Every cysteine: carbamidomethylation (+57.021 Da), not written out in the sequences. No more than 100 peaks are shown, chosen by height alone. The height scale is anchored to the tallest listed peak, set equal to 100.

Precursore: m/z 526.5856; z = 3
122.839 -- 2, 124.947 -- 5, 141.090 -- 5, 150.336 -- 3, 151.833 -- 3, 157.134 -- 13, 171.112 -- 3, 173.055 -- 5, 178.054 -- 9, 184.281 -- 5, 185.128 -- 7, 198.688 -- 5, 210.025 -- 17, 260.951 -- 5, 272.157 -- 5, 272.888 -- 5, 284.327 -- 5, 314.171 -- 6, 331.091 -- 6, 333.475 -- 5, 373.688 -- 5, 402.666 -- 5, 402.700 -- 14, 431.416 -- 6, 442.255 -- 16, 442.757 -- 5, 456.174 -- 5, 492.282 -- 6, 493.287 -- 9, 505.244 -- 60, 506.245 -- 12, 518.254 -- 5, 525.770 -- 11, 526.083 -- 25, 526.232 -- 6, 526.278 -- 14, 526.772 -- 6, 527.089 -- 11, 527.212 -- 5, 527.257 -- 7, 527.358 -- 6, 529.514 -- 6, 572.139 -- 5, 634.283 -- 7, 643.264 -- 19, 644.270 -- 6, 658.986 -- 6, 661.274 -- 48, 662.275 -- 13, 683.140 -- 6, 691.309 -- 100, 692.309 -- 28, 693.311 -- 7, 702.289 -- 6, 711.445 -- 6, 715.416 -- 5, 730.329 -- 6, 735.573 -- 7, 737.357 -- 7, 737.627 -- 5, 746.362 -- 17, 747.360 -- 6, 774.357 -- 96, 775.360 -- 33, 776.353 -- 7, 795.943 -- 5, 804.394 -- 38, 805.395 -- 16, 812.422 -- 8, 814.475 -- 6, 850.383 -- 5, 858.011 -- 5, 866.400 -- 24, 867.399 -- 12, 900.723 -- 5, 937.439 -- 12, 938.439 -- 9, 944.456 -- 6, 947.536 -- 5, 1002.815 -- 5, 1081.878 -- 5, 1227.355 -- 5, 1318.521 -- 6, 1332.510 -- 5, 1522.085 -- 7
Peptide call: CRGEGTIIGEPCTK, probability 0.90
Elemental formula: C63H108N20O23S2 | Error: +0.8 ppm | Matched intensity: 53% | Protein match: Chaperone protein DnaJ (dnaJ, A0A916KN21) | Protein positions: 189-202 | Species: Dehalococcoides mccartyi | Measured neutral mass: 1576.735 Da
Peak assignments: 171.112 -> int(IG) | 402.700 -> y7^2+ | 505.244 -> y4 | 506.245 -> y4 isotope | 634.283 -> y5 | 643.264 -> b6-H2O | 644.270 -> b6-H2O isotope | 661.274 -> b6 | 662.275 -> b6 isotope | 691.309 -> y6 | 692.309 -> y6 isotope | 693.311 -> y6 2nd isotope | 746.362 -> a7 | 747.360 -> a7 isotope | 774.357 -> b7 | 775.360 -> b7 isotope | 804.394 -> y7 | 805.395 -> y7 isotope | 944.456 -> b9

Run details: Derived from Dehalococcoides mccartyi CBDB1. Sample details: strain: CBDB1; material: cells; medium: carbonate-buffered synthetic medium with acetate, hydrogen and 1,2,3-trichlorobenzene. The proteins underwent trypsin digestion.